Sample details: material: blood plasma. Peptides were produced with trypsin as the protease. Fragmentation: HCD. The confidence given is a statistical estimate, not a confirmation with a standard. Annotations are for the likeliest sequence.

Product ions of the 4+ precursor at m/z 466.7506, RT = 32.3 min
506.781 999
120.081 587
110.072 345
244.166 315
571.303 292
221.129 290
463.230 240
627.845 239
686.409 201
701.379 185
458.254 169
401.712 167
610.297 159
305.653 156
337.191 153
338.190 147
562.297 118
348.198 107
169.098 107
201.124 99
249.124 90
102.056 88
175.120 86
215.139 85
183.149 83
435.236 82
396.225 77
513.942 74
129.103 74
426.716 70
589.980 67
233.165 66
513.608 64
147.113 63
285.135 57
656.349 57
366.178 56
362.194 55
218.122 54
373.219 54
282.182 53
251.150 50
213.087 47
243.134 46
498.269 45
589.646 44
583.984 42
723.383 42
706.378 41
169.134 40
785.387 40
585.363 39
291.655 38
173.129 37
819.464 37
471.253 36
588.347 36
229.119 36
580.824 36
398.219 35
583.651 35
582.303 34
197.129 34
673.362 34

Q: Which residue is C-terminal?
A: Arginine (R).

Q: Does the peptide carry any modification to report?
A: No, there is none to report.

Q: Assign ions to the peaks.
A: 102.056 immonium E | 110.072 immonium H | 120.081 immonium F | 175.120 y(1) | 201.124 int DI-CO | 213.087 b(2) | 215.139 int LE-CO | 229.119 int DI | 243.134 int LE | 251.150 int IH | 285.135 int HF | 305.653 b(5)^2 | 337.191 y(6)^2 | 338.190 y(9)^3 | 362.194 b(6)^2 | 366.178 int DIH | 373.219 y(3) | 398.219 int IHF | 401.712 y(7)^2 | 426.716 b(7)^2 | 435.236 a(4) | 458.254 y(8)^2 | 463.230 b(4) | 498.269 y(9)-NH3^2 | 506.781 y(9)^2 | 513.608 y(13)^3 | 513.942 y(13)^3+i | 562.297 y(10)-H2O^2 | 571.303 y(10)^2 | 582.303 a(5) | 589.646 y(15)^3 | 589.980 y(15)^3+i | 610.297 b(5) | 627.845 y(11)^2 | 656.349 y(6)-NH3 | 701.379 y(12)^2 | 723.383 b(6) | 785.387 y(7)-NH3

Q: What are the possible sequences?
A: {"PDIHFLEPLESGRPTR": "99%"}

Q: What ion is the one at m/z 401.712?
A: The m/z 401.712 peak is y(7)^2, meaning the last 7 residues (ESGRPTR), charge 2+.

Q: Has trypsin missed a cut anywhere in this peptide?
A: No missed cleavages.